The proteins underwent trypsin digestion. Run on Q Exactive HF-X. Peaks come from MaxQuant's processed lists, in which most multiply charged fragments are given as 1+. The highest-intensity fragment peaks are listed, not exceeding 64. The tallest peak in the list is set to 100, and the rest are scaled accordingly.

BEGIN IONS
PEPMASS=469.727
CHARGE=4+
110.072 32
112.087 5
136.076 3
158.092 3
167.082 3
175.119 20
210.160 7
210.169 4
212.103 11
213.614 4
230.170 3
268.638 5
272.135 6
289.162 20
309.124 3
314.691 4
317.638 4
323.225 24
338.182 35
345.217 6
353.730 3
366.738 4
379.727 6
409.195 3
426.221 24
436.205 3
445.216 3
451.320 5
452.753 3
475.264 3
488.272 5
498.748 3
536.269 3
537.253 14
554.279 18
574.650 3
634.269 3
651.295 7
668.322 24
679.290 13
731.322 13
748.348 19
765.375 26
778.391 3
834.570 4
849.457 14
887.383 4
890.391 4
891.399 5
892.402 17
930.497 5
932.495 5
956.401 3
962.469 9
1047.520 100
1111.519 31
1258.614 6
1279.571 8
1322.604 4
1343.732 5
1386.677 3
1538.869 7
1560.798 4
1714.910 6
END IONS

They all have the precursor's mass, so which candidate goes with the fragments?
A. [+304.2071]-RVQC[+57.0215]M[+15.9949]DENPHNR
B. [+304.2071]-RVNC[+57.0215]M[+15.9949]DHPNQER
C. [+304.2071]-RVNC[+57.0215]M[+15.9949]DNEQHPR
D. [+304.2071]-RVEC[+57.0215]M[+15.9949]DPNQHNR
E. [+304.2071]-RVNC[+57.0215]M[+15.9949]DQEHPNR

D = [+304.2071]-RVEC[+57.0215]M[+15.9949]DPNQHNR.

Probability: 99%
Marked peaks:
* 1047.520 = b6-CH4SO
* 110.072 = Imm-H
* 1111.519 = b6
* 765.375 = y6
* 668.322 = y5
* 426.221 = y3
* 175.119 = y1
* 289.162 = y2
* 748.348 = y6-NH3
* 554.279 = y4
* 849.457 = b4
* 537.253 = y4-NH3
* 212.103 = int. PN
* 651.295 = y5-NH3
* 272.135 = y2-NH3
* 345.217 = b3++
* 1258.614 = b8-CH4SO
* 932.495 = b5-CH4SO
* 112.087 = Imm-R-NH3
* 213.614 = y3++
* 1322.604 = b8
* 1386.677 = b9-CH4SO
* 498.748 = b5++
* 409.195 = y3-NH3
* 158.092 = y1-NH3
* 536.269 = y4-H2O